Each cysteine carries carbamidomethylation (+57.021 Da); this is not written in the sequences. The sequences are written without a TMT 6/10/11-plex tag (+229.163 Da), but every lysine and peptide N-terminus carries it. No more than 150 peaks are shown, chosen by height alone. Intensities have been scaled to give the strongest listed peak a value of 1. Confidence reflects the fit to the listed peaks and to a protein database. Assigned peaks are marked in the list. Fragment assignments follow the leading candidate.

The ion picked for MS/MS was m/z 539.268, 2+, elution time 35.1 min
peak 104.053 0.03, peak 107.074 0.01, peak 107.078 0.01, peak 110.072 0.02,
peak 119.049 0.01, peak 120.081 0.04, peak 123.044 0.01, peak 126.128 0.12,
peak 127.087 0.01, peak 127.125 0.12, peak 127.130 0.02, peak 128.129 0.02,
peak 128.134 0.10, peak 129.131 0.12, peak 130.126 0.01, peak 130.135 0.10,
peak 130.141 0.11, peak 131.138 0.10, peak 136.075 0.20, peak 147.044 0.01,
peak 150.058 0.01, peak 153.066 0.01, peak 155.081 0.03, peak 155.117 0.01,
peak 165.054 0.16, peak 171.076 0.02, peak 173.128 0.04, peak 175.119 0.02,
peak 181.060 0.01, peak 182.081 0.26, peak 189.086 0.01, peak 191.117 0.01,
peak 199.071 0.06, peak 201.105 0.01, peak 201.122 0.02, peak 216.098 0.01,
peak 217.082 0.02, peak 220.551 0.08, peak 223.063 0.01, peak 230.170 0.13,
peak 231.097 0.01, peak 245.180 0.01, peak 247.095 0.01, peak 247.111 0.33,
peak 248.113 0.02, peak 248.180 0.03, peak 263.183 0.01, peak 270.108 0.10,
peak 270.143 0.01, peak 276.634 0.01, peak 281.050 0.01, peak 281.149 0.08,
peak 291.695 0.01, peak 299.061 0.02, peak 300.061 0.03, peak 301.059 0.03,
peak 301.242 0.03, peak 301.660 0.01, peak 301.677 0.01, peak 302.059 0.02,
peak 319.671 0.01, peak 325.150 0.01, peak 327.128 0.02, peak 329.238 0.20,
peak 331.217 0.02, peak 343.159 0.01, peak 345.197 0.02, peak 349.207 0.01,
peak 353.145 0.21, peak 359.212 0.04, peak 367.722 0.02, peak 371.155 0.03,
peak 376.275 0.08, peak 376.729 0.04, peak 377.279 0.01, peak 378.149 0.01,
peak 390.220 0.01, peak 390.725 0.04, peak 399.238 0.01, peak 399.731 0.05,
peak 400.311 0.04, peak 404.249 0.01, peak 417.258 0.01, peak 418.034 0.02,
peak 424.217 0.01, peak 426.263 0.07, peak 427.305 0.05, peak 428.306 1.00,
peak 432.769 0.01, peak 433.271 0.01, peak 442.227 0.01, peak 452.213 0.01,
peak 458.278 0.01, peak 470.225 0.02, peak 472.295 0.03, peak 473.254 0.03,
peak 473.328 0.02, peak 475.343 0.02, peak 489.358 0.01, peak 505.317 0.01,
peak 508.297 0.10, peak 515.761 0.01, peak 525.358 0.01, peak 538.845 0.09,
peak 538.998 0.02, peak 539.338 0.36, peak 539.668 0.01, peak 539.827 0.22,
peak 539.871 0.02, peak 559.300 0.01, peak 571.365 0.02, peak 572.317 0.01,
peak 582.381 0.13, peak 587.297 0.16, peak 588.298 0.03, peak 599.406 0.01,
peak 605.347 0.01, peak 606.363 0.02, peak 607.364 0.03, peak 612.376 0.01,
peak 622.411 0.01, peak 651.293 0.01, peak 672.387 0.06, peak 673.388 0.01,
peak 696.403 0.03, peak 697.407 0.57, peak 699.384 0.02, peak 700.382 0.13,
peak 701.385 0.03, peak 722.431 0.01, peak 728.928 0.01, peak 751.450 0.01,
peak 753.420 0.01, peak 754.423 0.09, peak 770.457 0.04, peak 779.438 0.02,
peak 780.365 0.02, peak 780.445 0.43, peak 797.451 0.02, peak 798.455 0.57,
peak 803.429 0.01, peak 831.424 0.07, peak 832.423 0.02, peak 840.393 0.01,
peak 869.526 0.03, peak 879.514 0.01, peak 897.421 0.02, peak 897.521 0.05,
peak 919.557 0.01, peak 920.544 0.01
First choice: none found
Neutral mass: 1076.521 Da

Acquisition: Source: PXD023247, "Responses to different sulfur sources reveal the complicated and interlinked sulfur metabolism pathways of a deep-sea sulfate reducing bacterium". Source organism: Oceanidesulfovibrio marinus. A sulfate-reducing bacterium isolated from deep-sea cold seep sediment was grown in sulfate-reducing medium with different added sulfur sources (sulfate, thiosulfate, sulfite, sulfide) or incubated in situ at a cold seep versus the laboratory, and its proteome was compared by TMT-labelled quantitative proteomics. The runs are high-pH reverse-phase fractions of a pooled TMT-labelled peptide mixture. Cleavage enzyme: trypsin. The peptide ions were fragmented by HCD; the mass spectrometer was Q Exactive Plus.